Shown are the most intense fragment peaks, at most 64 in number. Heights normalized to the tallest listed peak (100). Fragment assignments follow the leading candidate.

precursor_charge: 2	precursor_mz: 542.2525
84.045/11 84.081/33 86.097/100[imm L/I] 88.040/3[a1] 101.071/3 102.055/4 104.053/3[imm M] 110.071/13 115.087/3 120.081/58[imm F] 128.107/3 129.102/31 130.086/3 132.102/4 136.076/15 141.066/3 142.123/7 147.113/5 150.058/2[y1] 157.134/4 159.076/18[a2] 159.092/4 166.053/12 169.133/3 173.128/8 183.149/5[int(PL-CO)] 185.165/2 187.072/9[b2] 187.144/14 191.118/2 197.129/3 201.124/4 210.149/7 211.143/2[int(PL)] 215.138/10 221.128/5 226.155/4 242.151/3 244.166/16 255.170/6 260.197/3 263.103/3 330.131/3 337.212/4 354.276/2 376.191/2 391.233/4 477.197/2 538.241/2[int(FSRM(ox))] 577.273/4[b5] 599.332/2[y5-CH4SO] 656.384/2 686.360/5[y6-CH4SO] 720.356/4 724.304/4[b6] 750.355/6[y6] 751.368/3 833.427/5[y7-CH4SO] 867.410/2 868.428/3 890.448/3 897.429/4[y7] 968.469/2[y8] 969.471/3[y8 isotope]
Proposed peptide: DAFSRM(ox)PLM, probability 80%; else DAFSRMPLM(ox), probability 20%
These differ only in where the modification sits.
Protein match: Histone-lysine N-methyltransferase 2C (KMT2C, Q8NEZ4); Protein positions: 1554-1562; Species: Homo sapiens

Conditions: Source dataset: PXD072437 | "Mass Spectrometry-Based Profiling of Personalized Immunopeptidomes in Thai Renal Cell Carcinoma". Sample organism: Homo sapiens. Conditions of this sample: material: kidney tumour tissue; clinical group: renal cell carcinoma; extract: HLA class I immunopeptides (W6/32 immunoprecipitation); fraction: 6. Protease treatment was omitted before the peptides were measured. The mass spectrometer used for acquisition was Q Exactive HF.